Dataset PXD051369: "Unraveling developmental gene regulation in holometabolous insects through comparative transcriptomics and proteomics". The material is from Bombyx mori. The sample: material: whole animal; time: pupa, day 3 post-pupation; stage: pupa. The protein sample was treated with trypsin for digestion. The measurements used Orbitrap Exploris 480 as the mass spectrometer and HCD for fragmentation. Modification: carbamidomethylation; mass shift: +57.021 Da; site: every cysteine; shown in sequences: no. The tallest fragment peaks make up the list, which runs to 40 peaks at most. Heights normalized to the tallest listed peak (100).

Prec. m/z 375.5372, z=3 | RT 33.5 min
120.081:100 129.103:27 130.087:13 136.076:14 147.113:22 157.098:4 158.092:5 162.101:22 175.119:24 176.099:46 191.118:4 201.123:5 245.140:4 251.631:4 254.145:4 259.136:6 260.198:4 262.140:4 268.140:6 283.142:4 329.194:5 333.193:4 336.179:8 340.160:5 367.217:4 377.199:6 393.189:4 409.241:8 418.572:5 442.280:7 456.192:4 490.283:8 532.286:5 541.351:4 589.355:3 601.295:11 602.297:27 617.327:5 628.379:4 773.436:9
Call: not identified
Neutral mass: 1123.590 Da